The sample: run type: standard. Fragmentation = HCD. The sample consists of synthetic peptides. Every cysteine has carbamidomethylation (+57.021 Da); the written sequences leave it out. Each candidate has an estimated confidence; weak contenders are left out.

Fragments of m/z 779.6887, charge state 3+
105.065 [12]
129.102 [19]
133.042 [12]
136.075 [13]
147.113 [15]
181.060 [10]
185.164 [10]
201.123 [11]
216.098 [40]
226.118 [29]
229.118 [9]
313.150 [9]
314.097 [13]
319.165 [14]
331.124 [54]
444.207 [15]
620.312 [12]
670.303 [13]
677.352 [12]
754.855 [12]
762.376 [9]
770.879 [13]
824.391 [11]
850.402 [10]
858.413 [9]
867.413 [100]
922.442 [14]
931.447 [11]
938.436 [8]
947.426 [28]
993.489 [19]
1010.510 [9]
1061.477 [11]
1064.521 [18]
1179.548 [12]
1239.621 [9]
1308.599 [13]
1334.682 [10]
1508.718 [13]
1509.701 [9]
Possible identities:
1) SQDLCPQSLEDAASEESSKQK	secure, 99%
Modified residues: only the fixed ones | Neutral mass: 2336.044 Da | Stretches of unproven order: S1-Q2, P6-Q7, S8-L9, S14-Q20
Labelled peaks:
y1 147.113
y8 922.442
y9 993.489
y10 1064.521
y11 1179.548
y12 1308.599
y14 1508.718
y14++ 754.855
y16++ 867.413
y17++ 947.426
y19++ 1061.477
b2 216.098
b3 331.124
b4 444.207
y1-H2O 129.102
y16-H2O++ 858.413
y17-H2O++ 938.436
b3-NH3 314.097
internal SL 201.123
internal PQ 226.118
internal DL 229.118
internal PQS 313.150
internal PQSLED 670.303
immonium C(cam) 133.042